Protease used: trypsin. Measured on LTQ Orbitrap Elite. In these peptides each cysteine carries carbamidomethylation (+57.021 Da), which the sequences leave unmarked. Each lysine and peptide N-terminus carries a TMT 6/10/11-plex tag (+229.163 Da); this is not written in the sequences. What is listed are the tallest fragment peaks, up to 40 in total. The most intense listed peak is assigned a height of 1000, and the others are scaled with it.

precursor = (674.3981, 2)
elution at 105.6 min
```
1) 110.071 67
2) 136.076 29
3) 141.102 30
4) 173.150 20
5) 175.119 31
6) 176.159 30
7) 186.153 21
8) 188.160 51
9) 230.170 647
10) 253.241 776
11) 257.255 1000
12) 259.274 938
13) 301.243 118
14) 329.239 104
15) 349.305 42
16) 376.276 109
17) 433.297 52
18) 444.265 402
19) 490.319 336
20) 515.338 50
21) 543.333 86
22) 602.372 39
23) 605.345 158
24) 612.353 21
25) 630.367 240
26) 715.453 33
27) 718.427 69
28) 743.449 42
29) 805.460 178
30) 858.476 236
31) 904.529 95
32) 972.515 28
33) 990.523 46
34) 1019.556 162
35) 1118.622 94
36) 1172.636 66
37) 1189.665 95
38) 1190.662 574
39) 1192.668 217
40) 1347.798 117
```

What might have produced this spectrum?
VDVSIDGGK
How sure: 0.99

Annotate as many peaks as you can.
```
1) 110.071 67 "none"
2) 136.076 29 "none"
3) 141.102 30 "none"
4) 173.150 20 "none"
5) 175.119 31 "none"
6) 176.159 30 "none"
7) 186.153 21 "none"
8) 188.160 51 "none"
9) 230.170 647 "tag ion"
10) 253.241 776 "none"
11) 257.255 1000 "none"
12) 259.274 938 "none"
13) 301.243 118 "a1"
14) 329.239 104 "b1"
15) 349.305 42 "none"
16) 376.276 109 "y1"
17) 433.297 52 "y2"
18) 444.265 402 "b2"
19) 490.319 336 "y3"
20) 515.338 50 "a3"
21) 543.333 86 "b3"
22) 602.372 39 "a4"
23) 605.345 158 "y4"
24) 612.353 21 "b4-H2O"
25) 630.367 240 "b4"
26) 715.453 33 "a5"
27) 718.427 69 "y5"
28) 743.449 42 "b5"
29) 805.460 178 "y6"
30) 858.476 236 "b6"
31) 904.529 95 "y7"
32) 972.515 28 "b8"
33) 990.523 46 "none"
34) 1019.556 162 "y8"
35) 1118.622 94 "none"
36) 1172.636 66 "none"
37) 1189.665 95 "none"
38) 1190.662 574 "none"
39) 1192.668 217 "none"
40) 1347.798 117 "none"
```

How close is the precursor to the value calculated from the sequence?
Referenced to the computed m/z of 674.3978, the error is +0.4 ppm.

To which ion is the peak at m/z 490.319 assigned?
m/z 490.319 is identified as y3, representing the last 3 residues (GGK), charge 1+.

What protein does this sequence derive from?
Sulfite oxidase (MGAL_10B073929, A0A8B6CNQ4), residues 501 to 509.

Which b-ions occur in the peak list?
b1, b2, b3, b4, b5, b6 and b8.